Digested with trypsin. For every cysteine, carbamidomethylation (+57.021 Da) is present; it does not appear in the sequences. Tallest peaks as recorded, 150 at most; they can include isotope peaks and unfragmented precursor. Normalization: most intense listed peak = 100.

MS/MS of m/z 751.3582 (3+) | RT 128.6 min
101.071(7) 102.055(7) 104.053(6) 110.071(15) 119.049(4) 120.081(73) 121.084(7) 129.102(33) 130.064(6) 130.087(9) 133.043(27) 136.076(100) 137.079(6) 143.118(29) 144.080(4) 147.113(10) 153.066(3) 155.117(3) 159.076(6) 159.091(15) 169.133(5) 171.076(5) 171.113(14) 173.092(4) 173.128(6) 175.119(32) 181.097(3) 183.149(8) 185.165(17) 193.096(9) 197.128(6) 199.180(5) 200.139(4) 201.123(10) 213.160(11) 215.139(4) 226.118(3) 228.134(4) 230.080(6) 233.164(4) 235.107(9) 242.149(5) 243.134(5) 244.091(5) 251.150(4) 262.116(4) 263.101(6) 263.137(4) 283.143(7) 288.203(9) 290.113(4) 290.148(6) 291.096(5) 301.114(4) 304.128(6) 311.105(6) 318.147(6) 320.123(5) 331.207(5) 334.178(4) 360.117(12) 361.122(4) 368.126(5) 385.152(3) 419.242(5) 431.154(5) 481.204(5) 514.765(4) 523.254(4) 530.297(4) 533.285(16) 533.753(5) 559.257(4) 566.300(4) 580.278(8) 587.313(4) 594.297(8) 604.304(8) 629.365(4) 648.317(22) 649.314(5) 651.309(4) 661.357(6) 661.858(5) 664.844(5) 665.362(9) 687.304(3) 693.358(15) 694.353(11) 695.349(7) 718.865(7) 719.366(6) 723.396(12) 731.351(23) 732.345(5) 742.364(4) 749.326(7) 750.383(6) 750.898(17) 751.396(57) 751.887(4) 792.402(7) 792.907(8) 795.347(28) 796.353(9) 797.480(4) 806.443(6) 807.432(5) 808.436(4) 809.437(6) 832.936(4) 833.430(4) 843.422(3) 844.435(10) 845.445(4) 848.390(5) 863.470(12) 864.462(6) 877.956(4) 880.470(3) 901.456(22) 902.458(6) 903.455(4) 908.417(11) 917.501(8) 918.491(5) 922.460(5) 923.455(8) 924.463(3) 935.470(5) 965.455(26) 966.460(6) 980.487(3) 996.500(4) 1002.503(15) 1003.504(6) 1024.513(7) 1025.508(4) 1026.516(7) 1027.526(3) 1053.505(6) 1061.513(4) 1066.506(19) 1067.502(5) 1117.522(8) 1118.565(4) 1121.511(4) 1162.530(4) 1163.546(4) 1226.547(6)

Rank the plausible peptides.
LVYM(+15.99)GLLGYCTGLM(+15.99)DNMLR
Conf.: secure, 99%

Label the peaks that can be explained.
mz,ion
104.053,imm. M
133.043,imm. C(cam)
136.076,imm. Y
137.079,imm. Y M+1
175.119,y_1+
185.165,a_2+
213.160,b_2+
288.203,y_2+
318.147,internal-M(+15.99)GL
334.178,internal-LGY
368.126,internal-YM(+15.99)G
419.242,y_3+
523.254,b_4+
533.285,y_4+
533.753,y_9++
580.278,b_5+
629.365,b_6-CH4SO+
648.317,y_5+
693.358,b_6+
731.351,y_6-CH4SO+
795.347,y_6+
796.353,y_6+ M+1
806.443,b_7+
844.435,y_7-CH4SO+
845.445,y_7-CH4SO+ M+1
863.470,b_8+
901.456,y_8-CH4SO+
902.458,y_8-CH4SO+ M+1
903.455,y_8-CH4SO+ M+2
908.417,y_7+
965.455,y_8+
966.460,y_8+ M+1
1002.503,y_9-CH4SO+
1003.504,y_9-CH4SO+ M+1
1026.516,b_9+
1027.526,b_9+ M+1
1066.506,y_9+
1067.502,y_9+ M+1
1162.530,y_10-CH4SO+
1226.547,y_10+